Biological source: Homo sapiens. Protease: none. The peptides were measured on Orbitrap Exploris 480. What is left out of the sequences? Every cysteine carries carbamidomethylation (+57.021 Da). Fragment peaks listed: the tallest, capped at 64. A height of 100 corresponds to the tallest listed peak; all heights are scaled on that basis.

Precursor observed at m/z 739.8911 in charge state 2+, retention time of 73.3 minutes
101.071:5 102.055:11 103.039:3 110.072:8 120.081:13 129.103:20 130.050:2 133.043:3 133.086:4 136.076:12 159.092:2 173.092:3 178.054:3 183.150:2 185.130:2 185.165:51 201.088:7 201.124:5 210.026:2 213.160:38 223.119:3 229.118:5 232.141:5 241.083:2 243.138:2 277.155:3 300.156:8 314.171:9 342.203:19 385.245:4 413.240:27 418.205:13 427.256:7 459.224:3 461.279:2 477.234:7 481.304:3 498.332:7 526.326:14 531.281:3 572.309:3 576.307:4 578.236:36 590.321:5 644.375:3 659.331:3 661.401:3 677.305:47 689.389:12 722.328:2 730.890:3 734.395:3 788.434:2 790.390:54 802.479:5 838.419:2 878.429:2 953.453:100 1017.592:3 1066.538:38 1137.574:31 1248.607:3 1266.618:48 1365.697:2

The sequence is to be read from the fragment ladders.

A precursor at m/z 739.8911 with charge 2+ means a neutral mass of 1477.768 Da.

y series from the C-terminal end, starting value H2O + H+ (19.018):
y2 232.141: +213.123 = possibly G + R, or N + V (order not shown)
y(n) 418.205: +186.064 = possibly W, or A + D, or E + G (order not shown)
y(n) 578.236: +160.031 = C(+57.02)
y(n) 677.305: +99.069 = V
y(n) 790.390: +113.085 = L/I
y(n) 953.453: +163.063 = Y
y(n) 1066.538: +113.085 = L/I
y(n) 1137.574: +71.036 = A
y(n) 1266.618: +129.044 = E
y(n) 1365.697: +99.079 = V
Mass difference, last y ion to MH+: 113.08 = L/I

b series read N-terminus first; origin at a proton (1.007):
b2 213.160: +212.153 = possibly L/I + V (order not shown)
b3 342.203: +129.043 = E
b4 413.240: +71.037 = A
b5 526.326: +113.086 = L/I
b6 689.389: +163.063 = Y
b7 802.479: +113.090 = L/I

Together the steps give LVEALYLVC<gap 186.064><gap 213.123>, with each open stretch written as its mass. Each L may be isoleucine.

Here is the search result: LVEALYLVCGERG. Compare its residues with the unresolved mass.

- GE: calculated 186.064, observed 186.064
- RG: calculated 213.123, observed 213.123
Total: 1477.760 Da calculated, 1477.768 Da from the precursor.

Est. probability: 99%
Ion assignments: 232.141 (y2 +RG) | 418.205 (y4 +GE) | 578.236 (y5 +C) | 677.305 (y6 +V) | 790.390 (y7 +L) | 953.453 (y8 +Y) | 477.234 (y8^2) | 1066.538 (y9 +L) | 1137.574 (y10 +A) | 1266.618 (y11 +E) | 1365.697 (y12 +V) | 213.160 (b2 +LV) | 342.203 (b3 +E) | 413.240 (b4 +A) | 526.326 (b5 +L) | 689.389 (b6 +Y) | 802.479 (b7 +L) | 1248.607 (y11-18) | 185.165 (a2) | 385.245 (a4) | 498.332 (a5) | 730.890 (parent-18^2) | 173.092 (int EA-28) | 185.130 (int AL) | 201.088 (int EA) | 201.124 (int VE-28) | 229.118 (int VE) | 277.155 (int LY) | 300.156 (int VEA) | 314.171 (int EAL) | 461.279 (int ALYL) | 102.055 (immonium E) | 133.043 (immonium C(cam)) | 136.076 (immonium Y)